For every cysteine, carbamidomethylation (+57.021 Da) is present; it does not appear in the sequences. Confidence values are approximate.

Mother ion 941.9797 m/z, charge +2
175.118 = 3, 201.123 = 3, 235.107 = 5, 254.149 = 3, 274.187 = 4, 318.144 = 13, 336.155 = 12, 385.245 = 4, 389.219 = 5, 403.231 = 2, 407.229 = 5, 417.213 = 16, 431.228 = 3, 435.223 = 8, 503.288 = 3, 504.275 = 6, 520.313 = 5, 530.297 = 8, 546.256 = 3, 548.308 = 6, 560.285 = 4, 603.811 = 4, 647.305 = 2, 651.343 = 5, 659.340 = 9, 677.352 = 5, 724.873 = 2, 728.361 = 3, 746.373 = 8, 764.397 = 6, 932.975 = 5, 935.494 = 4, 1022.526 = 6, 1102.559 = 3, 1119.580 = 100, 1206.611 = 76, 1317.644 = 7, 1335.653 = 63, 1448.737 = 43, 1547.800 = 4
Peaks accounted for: 175.12 -> y1 | 274.19 -> y2 | 403.23 -> y3 | 504.28 -> y4 | 651.34 -> y5 | 935.49 -> y8 | 1022.53 -> y9 | 1119.58 -> y10 | 1206.61 -> y11 | 603.81 -> y11++ | 1335.65 -> y12 | 1448.74 -> y13 | 724.87 -> y13++ | 1547.80 -> y14 | 235.11 -> b2 | 336.16 -> b3 | 435.22 -> b4 | 548.31 -> b5 | 677.35 -> b6 | 1102.56 -> y10-NH3 | 1317.64 -> y12-H2O | 318.14 -> b3-H2O | 417.21 -> b4-H2O | 530.30 -> b5-H2O | 659.34 -> b6-H2O | 746.37 -> b7-H2O | 407.23 -> a4 | 520.31 -> a5 | 932.98 -> prec-H2O++ | 201.12 -> internal TV | 385.25 -> internal ATVL
Peptide matches: {"YATVLESPSGNLFTEVR": "near certain"}
Modified residues: none; Chemical formula: C84H131N21O28; Mass error: -1.3 ppm; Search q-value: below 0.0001; Peptide ends: one end was not made by the enzyme

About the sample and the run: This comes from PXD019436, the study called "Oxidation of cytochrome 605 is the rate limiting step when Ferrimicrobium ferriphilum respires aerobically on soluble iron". The biological source of the sample is Ferrimicrobium acidiphilum DSM 19497. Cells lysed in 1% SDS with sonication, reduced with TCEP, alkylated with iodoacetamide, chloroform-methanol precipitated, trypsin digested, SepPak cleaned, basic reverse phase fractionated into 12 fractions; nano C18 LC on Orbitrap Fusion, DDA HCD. Experimental condition: strain: DSM 19497; material: cells. Proteins were cut into peptides with trypsin. How were the spectra acquired? On Orbitrap Fusion, using HCD.